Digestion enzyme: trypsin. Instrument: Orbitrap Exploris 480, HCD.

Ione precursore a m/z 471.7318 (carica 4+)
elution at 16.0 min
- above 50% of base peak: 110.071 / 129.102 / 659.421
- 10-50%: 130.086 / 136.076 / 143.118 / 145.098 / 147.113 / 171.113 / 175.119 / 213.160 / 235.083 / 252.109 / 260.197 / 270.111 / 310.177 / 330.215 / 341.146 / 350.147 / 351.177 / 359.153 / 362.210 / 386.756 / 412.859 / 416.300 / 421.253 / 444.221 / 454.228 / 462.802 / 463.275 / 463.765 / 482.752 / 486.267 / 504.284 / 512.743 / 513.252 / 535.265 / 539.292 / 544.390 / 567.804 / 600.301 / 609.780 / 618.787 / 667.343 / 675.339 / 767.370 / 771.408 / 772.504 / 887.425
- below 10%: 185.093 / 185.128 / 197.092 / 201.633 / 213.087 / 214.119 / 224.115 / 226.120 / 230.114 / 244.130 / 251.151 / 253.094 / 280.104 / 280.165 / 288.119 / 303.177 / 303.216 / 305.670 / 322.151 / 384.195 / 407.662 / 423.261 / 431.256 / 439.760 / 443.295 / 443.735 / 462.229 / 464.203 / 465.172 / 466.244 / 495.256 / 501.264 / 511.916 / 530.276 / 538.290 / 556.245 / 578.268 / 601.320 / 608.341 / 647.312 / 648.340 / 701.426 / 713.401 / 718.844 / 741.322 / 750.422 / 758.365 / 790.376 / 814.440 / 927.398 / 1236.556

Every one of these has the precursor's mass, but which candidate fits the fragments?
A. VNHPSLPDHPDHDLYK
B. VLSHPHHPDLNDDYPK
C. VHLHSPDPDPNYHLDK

Choose A, VNHPSLPDHPDHDLYK. Totals of matched b and y ions: 19 for A, 2 for B and 2 for C.

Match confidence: 0.99
What each peak is:
H immonium	110.07
y1-H2O	129.10
y1-NH3	130.09
Y immonium	136.08
y1	147.11
b2-NH3	197.09
b2	214.12
y2	310.18
int(HPS)	322.15
int(PDH)	350.15
b3	351.18
y10+++	412.86
y3	423.26
y7++	444.22
int(DHPD)	465.17
y13+++	511.92
y8++	512.74
b5	535.27
y4	538.29
y10-H2O++	609.78
y10++	618.79
int(PSLPDH)	647.31
b6	648.34
y5	675.34
y12++	718.84
int(PDHDLY)	741.32
y13-H2O++	758.37
y13++	767.37
y6	790.38
y7	887.43
y10	1236.56
Probably mixed in: GLIDKLKR, 2+, precursor 471.81. Ions: b2 171.11, y1 175.12, y2 303.22, y3 416.30, y4 544.39, y5 659.42, y6 772.50